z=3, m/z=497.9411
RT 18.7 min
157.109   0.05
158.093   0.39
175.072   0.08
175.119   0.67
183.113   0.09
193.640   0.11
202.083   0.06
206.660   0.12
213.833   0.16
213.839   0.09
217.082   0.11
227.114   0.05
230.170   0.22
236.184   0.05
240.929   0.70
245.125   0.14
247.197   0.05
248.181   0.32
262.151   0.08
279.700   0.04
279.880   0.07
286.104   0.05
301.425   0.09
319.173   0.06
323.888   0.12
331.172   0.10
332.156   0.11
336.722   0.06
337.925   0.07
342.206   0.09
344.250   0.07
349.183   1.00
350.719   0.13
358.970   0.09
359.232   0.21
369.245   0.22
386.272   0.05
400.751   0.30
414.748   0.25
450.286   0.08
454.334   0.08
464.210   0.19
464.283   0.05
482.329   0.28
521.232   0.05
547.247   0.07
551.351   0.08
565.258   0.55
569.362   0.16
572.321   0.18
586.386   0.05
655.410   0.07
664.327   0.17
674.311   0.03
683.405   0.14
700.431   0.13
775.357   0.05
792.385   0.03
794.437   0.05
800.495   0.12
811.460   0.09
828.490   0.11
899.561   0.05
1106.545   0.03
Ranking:
* [TMT6plex]-RISNQVTDSSR [99%]
Molecular formula: C57[13C]4H107N20[15N]O22
Mass error: +0.7 ppm
Share of listed intensity explained: 63%
Backbone bonds with an ion: 9 of 10
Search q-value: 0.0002
Organism: Mus musculus
Stretches of unproven order: I2-S3
Interpreted peaks: 157.109: y1-H2O+; 158.093: y1-NH3+; 175.072: internal SS; 175.119: y1+; 193.640: b1++; 202.083: internal SN; 217.082: internal TD; 230.170: whole tag; 245.125: y2-NH3+; 262.151: y2+; 331.172: y3-H2O+; 332.156: y3-NH3+; 342.206: b4-NH3++; 349.183: y3+; 350.719: b4++; 386.272: b1+; 414.748: b5++; 464.210: y4+; 464.283: b6++; 482.329: b2-NH3+; 547.247: y5-H2O+; 565.258: y5+; 569.362: b3-NH3+; 572.321: b8++; 586.386: b3+; 664.327: y6+; 683.405: b4-NH3+; 700.431: b4+; 775.357: y7-NH3+; 792.385: y7+; 800.495: a5+; 811.460: b5-NH3+; 828.490: b5+; 1106.545: y10+

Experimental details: The biological material was derived from Mus musculus. Sample conditions: run type: fraction series; material: hippocampus; time: 12 months of age; extract: RIPA-insoluble fraction (8 M urea, 2% SDS); tmt mix: wild type and N40K transgenic; fraction: 35. Digestion: trypsin. Fragmentation: HCD; instrument: Q Exactive HF.